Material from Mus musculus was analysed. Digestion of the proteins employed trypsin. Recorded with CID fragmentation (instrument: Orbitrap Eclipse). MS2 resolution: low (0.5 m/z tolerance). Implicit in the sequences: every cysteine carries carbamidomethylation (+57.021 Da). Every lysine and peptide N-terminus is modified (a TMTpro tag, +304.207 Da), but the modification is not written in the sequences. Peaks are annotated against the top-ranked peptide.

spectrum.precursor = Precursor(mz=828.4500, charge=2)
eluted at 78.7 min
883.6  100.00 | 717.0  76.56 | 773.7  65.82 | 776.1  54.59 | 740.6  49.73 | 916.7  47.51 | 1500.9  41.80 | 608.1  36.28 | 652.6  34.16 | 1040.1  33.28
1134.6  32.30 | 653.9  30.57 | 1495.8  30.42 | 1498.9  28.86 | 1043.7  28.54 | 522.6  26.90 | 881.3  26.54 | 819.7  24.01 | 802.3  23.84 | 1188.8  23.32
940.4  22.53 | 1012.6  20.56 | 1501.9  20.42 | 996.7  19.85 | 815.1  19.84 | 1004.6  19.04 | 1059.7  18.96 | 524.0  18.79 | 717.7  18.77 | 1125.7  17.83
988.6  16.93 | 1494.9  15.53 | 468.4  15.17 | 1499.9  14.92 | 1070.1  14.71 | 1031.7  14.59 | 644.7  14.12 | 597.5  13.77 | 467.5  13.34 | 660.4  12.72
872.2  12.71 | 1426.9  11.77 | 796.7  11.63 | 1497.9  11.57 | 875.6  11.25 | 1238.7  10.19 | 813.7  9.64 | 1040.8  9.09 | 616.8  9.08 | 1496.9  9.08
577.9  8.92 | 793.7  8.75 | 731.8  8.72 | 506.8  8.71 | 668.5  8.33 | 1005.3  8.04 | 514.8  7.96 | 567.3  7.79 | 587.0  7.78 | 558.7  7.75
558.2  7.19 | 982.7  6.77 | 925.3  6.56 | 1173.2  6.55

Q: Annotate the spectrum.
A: {"468.4": "b1", "597.5": "b2", "644.7": "y6", "668.5": "b3", "773.7": "y7", "819.7": "prec-H2O^2+", "883.6": "b5", "988.6": "y9", "1012.6": "b6", "1059.7": "y10", "1125.7": "b7", "1188.8": "y11", "1238.7": "b8"}

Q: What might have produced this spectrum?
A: YEASQELLGSVR (confidence 0.99)

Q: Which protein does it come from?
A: Rootletin (Crocc, Q8CJ40), residues 543 to 554.

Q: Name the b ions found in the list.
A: b1, b2, b3, b5, b6, b7 and b8.

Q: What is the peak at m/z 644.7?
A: That's y6 at m/z 644.7, in other words the last 6 residues (LLGSVR), charge 1+.

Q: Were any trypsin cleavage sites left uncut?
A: None.